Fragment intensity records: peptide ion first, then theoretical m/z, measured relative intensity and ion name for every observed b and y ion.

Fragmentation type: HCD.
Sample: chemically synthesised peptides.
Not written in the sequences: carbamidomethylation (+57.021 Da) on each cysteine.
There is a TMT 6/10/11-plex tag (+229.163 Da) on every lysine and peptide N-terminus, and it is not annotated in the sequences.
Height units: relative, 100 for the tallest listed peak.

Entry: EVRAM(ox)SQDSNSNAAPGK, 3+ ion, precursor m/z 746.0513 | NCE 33
265.679[19%] "y_3++"
307.695[2%] "b_3++"
359.213[5%] "b_1"
376.276[14%] "y_1"
433.297[17%] "y_2"
458.281[2%] "b_2"
530.350[100%] "y_3"
581.790[9%] "b_8++"
601.387[23%] "y_4"
614.382[1%] "b_3"
625.306[1%] "b_9++"
672.424[9%] "y_5"
682.327[4%] "b_10++"
702.849[1%] "y_12++"
725.843[3%] "b_11++"
782.865[13%] "b_12++"
818.383[7%] "b_13++"
853.902[5%] "b_14++"
873.499[4%] "y_7"
987.542[2%] "y_8"
1074.574[5%] "y_9"
1162.572[1%] "b_8"
1317.660[1%] "y_11"
1706.797[1%] "b_14"

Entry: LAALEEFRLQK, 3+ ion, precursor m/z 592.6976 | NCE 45
343.254[57%] "b_1"
376.276[58%] "y_1"
387.263[4%] "y_4++"
414.291[69%] "b_2"
460.798[29%] "y_5++"
485.328[100%] "b_3"
504.334[41%] "y_2"
525.319[7%] "y_6++"
580.337[4%] "b_8++"
589.840[3%] "y_7++"
598.413[49%] "b_4"
617.418[38%] "y_3"
646.382[4%] "y_8++"
681.901[5%] "y_9++"
717.419[8%] "y_10++"
727.455[50%] "b_5"
856.498[29%] "b_6"
920.588[3%] "y_5"
1003.566[8%] "b_7"
1049.630[2%] "y_6"
1178.673[4%] "y_7"
1291.757[3%] "y_8"
1362.794[3%] "y_9"
1433.831[5%] "y_10"

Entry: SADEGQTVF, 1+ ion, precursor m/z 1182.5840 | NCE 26
317.202[6%] "b_1"
388.239[10%] "b_2"
503.266[42%] "b_3"
632.309[30%] "b_4"
689.330[14%] "b_5"
817.389[51%] "b_6"
918.437[64%] "b_7"
1017.505[100%] "b_8"

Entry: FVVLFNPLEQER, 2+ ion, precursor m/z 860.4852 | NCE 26
175.119[49%] "y_1"
304.162[3%] "y_2"
377.239[89%] "b_1"
432.220[38%] "y_3"
476.307[100%] "b_2"
561.263[7%] "y_4"
575.375[95%] "b_3"
674.347[2%] "y_5"
688.460[79%] "b_4"
771.400[46%] "y_6"
835.528[56%] "b_5"
885.442[49%] "y_7"
949.571[67%] "b_6"
1032.511[71%] "y_8"
1046.624[2%] "b_7"
1145.595[66%] "y_9"
1159.708[13%] "b_8"
1244.663[79%] "y_10"
1288.750[26%] "b_9"
1343.732[57%] "y_11"
1416.809[4%] "b_10"
1545.851[19%] "b_11"

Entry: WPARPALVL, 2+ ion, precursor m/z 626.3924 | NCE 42
132.102[4%] "y_1"
231.170[22%] "y_2"
370.724[22%] "b_4++"
416.250[87%] "b_1"
419.250[2%] "b_5++"
454.769[14%] "b_6++"
511.311[18%] "b_7++"
512.344[10%] "y_5"
560.845[7%] "b_8++"
584.339[14%] "b_3"
668.445[3%] "y_6"
739.482[4%] "y_7"
740.440[2%] "b_4"
836.535[100%] "y_8"
908.530[3%] "b_6"
1021.614[3%] "b_7"

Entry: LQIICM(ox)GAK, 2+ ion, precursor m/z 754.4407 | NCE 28
343.254[92%] "b_1"
376.276[67%] "y_1"
447.313[9%] "y_2"
471.313[100%] "b_2"
504.334[43%] "y_3"
584.397[94%] "b_3"
651.370[13%] "y_4"
697.481[91%] "b_4"
811.400[47%] "y_5"
857.512[27%] "b_5"
924.484[41%] "y_6"
1004.547[13%] "b_6"
1037.568[20%] "y_7"
1132.606[13%] "b_8"
1165.627[31%] "y_8"

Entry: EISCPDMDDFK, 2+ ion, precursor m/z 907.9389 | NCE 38
359.213[100%] "b_1"
376.276[34%] "y_1"
472.297[39%] "b_2"
523.344[75%] "y_2"
559.329[29%] "b_3"
638.371[26%] "y_3"
719.360[24%] "b_4"
753.398[8%] "y_4"
884.439[18%] "y_5"
931.439[19%] "b_6"
999.465[3%] "y_6"
1062.480[2%] "b_7"
1096.518[18%] "y_7"
1177.507[7%] "b_8"
1256.549[4%] "y_8"
1292.534[9%] "b_9"
1343.581[6%] "y_9"
1439.602[1%] "b_10"
1456.665[2%] "y_10"

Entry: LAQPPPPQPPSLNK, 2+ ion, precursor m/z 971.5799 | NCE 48
343.254[100%] "b_1"
376.276[19%] "y_1"
414.291[74%] "b_2"
490.319[16%] "y_2"
542.350[36%] "b_3"
603.403[6%] "y_3"
639.403[2%] "b_4"
690.435[7%] "y_4"
787.488[15%] "y_5"
884.540[21%] "y_6"

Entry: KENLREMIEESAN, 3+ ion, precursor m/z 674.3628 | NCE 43
133.061[100%] "y_1"
204.098[15%] "y_2"
294.218[7%] "b_1++"
358.739[10%] "b_2++"
550.353[12%] "b_5++"
587.428[18%] "b_1"
614.874[19%] "b_6++"
680.395[25%] "b_7++"
716.471[4%] "b_2"
736.937[13%] "b_8++"
801.458[38%] "b_9++"
865.979[16%] "b_10++"
909.495[4%] "b_11++"